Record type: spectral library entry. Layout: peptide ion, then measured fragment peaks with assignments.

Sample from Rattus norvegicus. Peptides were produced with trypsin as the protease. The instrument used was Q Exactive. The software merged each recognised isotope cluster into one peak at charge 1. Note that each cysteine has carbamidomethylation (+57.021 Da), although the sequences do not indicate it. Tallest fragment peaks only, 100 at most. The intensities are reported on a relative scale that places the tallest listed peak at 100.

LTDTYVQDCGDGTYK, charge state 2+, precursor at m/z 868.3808
```
• 120.080;18
• 120.993;10
• 121.323;11
• 129.102;40 = y1-H2O
• 130.086;20 = y1-NH3
• 134.302;11
• 136.075;67 = imm. Y
• 138.055;11
• 142.122;28
• 147.112;33 = y1
• 169.132;12
• 175.119;14
• 187.144;44 = a2
• 189.086;21 = int. TD-CO
• 197.127;11 = b2-H2O
• 199.070;13 = int. TD-H2O
• 209.088;10
• 215.139;43 = b2
• 217.081;57 = int. TD
• 228.884;11
• 231.816;10
• 237.122;16 = int. TY-CO
• 244.094;12 = int. QD
• 245.128;11
• 247.108;12 = int. TY-H2O
• 261.157;14
• 265.117;15 = int. TY
• 295.138;12
• 296.246;12
• 300.119;43 = int. TDT-H2O
• 310.174;12 = y2
• 312.151;42 = b3-H2O
• 318.129;45 = int. TDT
• 327.658;10
• 330.166;22 = b3
• 348.187;19
• 362.133;28
• 413.202;23 = b4-H2O
• 416.195;13
• 431.213;20 = b4
• 446.661;13
• 448.206;18
• 453.187;12
• 463.181;28
• 468.244;81 = y4
• 481.191;14 = int. TDTY
• 504.157;12
• 576.272;13 = b5-H2O
• 592.311;100
• 640.289;16 = y6
• 699.763;14
• 724.291;12
• 800.323;76 = y7
• 806.328;21
• 870.439;24
• 915.346;69 = y8
• 1025.405;17 = y9-H2O
• 1026.383;90 = y9-NH3
• 1043.408;85 = y9
• 1059.376;12
• 1142.479;89 = y10
• 1305.547;37 = y11
```
Confidence in the match: 99%

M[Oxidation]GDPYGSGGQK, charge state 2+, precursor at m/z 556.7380
```
• 82.537;8
• 84.045;17 = imm. Q-NH3
• 84.081;54 = imm. K-NH3
• 86.097;31
• 101.071;17 = imm. Q
• 110.071;40
• 123.438;9
• 129.102;55 = y1-H2O
• 130.086;12 = y1-NH3
• 136.075;15 = imm. Y
• 141.065;34 = b2-CH4SO
• 147.112;28 = y1
• 156.077;13
• 175.118;41
• 184.108;12
• 193.072;9
• 205.064;78 = b2
• 226.118;10
• 228.060;11
• 228.097;17
• 233.126;14
• 235.117;9
• 238.082;9
• 244.165;29
• 256.092;53 = b3-CH4SO
• 258.143;10 = y2-NH3
• 274.187;9
• 320.088;41 = b3
• 389.212;17 = y4
• 476.243;11 = y5
• 496.233;13
• 533.268;32 = y6
• 696.327;27 = y7
• 773.370;12
• 793.383;100 = y8
• 861.974;12
```
Confidence in the match: 99%